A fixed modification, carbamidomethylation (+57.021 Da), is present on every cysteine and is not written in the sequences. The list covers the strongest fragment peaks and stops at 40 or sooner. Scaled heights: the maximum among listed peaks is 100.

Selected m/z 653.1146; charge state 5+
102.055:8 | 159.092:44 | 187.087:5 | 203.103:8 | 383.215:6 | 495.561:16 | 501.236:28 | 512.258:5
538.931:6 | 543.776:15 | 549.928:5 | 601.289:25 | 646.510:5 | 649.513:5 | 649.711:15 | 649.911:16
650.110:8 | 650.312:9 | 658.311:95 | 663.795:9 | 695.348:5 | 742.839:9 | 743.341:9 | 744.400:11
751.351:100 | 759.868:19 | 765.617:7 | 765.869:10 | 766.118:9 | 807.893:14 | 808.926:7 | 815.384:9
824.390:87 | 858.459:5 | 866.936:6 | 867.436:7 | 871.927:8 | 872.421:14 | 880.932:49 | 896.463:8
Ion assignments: 383.215: y3, 512.258: y4, 543.776: y9^2+, 601.289: y10^2+, 658.311: y11^2+, 751.351: y12^2+, 501.236: y12^3+, 807.893: y13^2+, 538.931: y13^3+, 872.421: y14^2+, 203.103: b2, 695.348: b13^2+, 759.868: b14^2+, 824.390: b15^2+, 549.928: b15^3+, 880.932: b16^2+, 742.839: y12-NH3^2+, 815.384: b15-H2O^2+, 871.927: b16-H2O^2+, 649.513: p-H2O^5+, 649.711: p-NH3^5+, 102.055: E immonium, 159.092: W immonium, 649.911: p-NH3^5+ isotope, 650.110: p-NH3^5+ 2nd isotope, 650.312: p-NH3^5+ 3rd isotope, 743.341: y12-NH3^2+ isotope
Suggested sequence: TTSEEKKALDQASEEIWNDFREAAEAHR
Estimated confidence: good, 90%
PTMs: none | Matched intensity: 86% | Backbone bonds with an ion: 10 of 27 | Protein match: Methionine aminopeptidase 2 (METAP2, P50579)

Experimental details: The sample originates from Homo sapiens. Experimental condition: clinical group: histologically normal; time: fetal; material: ovary; extract: basic reversed-phase peptide fractionation; method: basic reversed-phase fractionation, LTQ Orbitrap Velos; fraction: 12. For digestion, trypsin was used. Ion dissociation was performed by HCD.